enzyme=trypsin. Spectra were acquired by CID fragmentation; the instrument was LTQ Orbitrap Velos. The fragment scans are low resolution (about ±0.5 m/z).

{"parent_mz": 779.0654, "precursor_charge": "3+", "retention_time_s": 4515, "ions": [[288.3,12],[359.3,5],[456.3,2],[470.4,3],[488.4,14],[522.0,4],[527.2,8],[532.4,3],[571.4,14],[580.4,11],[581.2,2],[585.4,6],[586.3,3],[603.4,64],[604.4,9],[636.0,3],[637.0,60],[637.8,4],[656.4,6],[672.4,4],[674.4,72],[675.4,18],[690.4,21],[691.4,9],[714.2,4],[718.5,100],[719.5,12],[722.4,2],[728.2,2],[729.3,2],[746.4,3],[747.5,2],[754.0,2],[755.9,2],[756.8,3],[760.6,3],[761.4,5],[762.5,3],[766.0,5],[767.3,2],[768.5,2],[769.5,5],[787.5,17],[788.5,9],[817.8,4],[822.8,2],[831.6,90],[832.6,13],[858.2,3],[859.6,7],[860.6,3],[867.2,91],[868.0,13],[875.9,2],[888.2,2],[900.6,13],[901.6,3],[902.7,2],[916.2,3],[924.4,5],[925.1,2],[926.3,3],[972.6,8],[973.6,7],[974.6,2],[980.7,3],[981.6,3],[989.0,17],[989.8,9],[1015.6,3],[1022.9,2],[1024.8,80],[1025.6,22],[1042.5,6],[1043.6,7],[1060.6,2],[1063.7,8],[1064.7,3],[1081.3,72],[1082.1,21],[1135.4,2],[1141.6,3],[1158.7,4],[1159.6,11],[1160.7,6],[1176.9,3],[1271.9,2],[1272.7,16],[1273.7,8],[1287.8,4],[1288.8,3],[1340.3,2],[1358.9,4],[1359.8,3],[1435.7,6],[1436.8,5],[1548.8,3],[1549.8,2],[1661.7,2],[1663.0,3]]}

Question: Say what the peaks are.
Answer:
288.3: y2
359.3: y3
488.4: y4
603.4: y5
674.4: y6
900.6: y8
1063.7: y9
532.4: y9++
1176.9: y10
456.3: b5
690.4: b7
1060.6: b11
1159.6: b12
580.4: b12++
1272.7: b13
637.0: b13++
1435.7: b14
718.5: b14++
831.6: b16++
867.2: b17++
989.0: b19++
1024.8: b20++
1081.3: b21++
470.4: y4-H2O
585.4: y5-H2O
656.4: y6-H2O
1158.7: y10-H2O
672.4: b7-H2O
1042.5: b11-H2O
1141.6: b12-H2O
571.4: b12-H2O++
787.5: y7 or b8
604.4: y5 isotope
675.4: y6 isotope
691.4: b7 isotope
901.6: y8 isotope
1064.7: y9 isotope
1160.7: b12 isotope
1273.7: b13 isotope
1436.8: b14 isotope

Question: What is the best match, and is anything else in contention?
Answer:
1) SPAAEAYPDASVLYLLADEAIR: confident

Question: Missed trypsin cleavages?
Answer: None were missed.

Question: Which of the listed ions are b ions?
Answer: b5, b7, b11, b12, b13, b14, b16, b17, b19, b20 and b21.